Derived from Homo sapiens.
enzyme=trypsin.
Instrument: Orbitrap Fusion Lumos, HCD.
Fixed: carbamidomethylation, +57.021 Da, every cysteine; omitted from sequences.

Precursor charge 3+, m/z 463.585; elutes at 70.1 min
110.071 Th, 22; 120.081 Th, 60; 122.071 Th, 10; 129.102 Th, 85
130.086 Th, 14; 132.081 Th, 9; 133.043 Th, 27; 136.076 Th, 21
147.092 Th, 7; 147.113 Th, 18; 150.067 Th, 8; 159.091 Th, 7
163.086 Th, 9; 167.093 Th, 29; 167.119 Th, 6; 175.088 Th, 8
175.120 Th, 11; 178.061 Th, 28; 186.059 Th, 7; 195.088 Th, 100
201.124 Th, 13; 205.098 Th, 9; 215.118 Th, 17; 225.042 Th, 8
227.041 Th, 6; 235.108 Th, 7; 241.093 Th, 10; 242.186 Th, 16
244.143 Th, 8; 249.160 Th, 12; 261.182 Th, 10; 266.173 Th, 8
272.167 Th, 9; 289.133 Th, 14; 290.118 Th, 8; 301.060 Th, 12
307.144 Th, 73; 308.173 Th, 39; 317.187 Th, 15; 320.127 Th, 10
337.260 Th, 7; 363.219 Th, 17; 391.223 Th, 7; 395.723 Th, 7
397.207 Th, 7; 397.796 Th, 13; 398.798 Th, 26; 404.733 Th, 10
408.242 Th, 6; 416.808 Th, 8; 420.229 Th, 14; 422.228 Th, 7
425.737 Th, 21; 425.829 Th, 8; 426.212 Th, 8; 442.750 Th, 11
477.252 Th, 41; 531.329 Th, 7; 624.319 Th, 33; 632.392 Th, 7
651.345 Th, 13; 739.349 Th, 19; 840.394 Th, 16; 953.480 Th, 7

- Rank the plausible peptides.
    GHIKITDFGLCK	confident, 98%

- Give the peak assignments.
  b2 195.088
y1-H2O 129.102
y2 307.144
imm(F) 120.081
y4 477.252
b3 308.173
y5 624.319
a2 167.093
imm(C(cam)) 133.043
imm(H) 110.071
y6 739.349
y1 147.113
y7 840.394
internal IK 242.186
b6-NH3++ 317.187
y2-H2O 289.133
y1-NH3 130.086
y3 420.229
internal DFG 320.127
internal FG 205.098
y2-NH3 290.118
b5-H2O++ 266.173
b6-H2O 632.392
y8 953.480

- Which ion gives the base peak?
  m/z 195.088 represents b2, namely the first 2 residues (GH), charge 1+.

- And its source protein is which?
  RAC-beta serine/threonine-protein kinase (AKT2, P31751), residues 287 to 298; number of other genes with the same peptide: 3.

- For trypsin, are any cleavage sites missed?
  1; cleavage was missed after K4.